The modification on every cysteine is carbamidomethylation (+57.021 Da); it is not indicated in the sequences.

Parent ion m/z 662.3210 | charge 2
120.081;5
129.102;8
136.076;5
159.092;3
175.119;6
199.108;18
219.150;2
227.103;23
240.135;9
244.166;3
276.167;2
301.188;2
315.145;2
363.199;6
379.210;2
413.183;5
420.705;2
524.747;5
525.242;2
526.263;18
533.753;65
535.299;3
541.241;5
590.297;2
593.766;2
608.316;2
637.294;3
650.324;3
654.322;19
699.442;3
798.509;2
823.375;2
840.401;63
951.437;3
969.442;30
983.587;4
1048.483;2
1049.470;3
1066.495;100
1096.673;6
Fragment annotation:
175.119: y1
276.167: y2
363.199: y3
526.263: y4
654.322: y5
840.401: y6
420.705: y6++
969.442: y7
1066.495: y8
533.753: y8++
590.297: y9++
1048.483: b9
637.294: y5-NH3
823.375: y6-NH3
951.437: y7-H2O
1049.470: y8-NH3
524.747: y8-H2O++
525.242: y8-NH3++
240.135: b3-H2O
199.108: PE-CO internal
227.103: PE internal
315.145: WQ internal
413.183: PEW internal
541.241: PEWQ internal
136.076: immonium Y
159.092: immonium W
Peptide matches:
1. GSIPEWQYSTR, 0.99
PTMs: none
Formula: C59H86N16O19
Precursor mass error: +1.5 ppm
Explained intensity: 89%
Backbone bonds with an ion: 9 of 10
Protein's organism: Pisum sativum
Measured neutral mass: 1322.627 Da
Order taken from the database: G1-S2
Probably co-isolated: KVINAVSVIVGPK, 2+, precursor 662.42. Ions: y2 244.166, y3 301.188, y7 699.442, y8 798.509, y10 983.587, y11 1096.673

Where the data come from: The sample material stems from Lathyrus oleraceus. Sample conditions: material: chloroplast membrane fraction; extract: sucrose gradient membrane fraction, in-gel tryptic digest. Digestion: trypsin. Analysis was carried out on Orbitrap Eclipse.